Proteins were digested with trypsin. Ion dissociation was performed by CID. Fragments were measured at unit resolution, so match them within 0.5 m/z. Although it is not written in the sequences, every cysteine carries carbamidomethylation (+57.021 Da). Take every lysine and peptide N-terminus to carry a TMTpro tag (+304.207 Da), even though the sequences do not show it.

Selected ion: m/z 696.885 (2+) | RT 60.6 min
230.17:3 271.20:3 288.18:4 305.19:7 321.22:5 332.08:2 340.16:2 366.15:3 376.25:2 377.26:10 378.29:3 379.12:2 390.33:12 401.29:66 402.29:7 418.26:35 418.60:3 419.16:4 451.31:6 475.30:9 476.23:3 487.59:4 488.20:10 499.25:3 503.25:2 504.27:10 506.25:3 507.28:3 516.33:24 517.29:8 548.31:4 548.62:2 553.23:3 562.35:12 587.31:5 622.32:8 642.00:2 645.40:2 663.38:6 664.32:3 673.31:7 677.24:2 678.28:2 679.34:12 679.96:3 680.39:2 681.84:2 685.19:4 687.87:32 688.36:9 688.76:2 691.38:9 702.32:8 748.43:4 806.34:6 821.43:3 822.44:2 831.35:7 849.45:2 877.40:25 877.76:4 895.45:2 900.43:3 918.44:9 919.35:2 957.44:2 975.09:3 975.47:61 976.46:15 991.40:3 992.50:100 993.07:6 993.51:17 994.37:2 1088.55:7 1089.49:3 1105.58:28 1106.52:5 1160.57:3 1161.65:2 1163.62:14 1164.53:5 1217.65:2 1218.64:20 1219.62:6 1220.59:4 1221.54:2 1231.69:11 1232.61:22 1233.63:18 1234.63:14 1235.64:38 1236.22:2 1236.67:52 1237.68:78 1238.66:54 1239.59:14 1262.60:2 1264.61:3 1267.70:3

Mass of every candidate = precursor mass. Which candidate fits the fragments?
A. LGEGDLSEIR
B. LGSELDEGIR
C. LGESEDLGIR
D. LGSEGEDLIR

Candidate D. b and y ions matched to peaks: 10 for A, 13 for B, 10 for C and 18 for D.

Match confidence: very high, 99%
Annotated peaks: y2-NH3 271.20 | y2 288.18 | a1 390.33 | y3 401.29 | y3 isotope 402.29 | b1 418.26 | b2 475.30 | b2 isotope 476.23 | y9^2 488.20 | y4-NH3 499.25 | y4 516.33 | y4 isotope 517.29 | b3 562.35 | y5 645.40 | a4 663.38 | b4-H2O 673.31 | precursor-H2O^2 687.87 | b4 691.38 | y6 702.32 | b5 748.43 | y7 831.35 | a6 849.45 | b6 877.40 | y8-H2O 900.43 | y8 918.44 | y8 isotope 919.35 | y9-H2O 957.44 | y9 975.47 | y9 isotope 976.46 | b7 992.50 | b8 1105.58 | b8 isotope 1106.52 | b9 1218.64 | b9 isotope 1219.62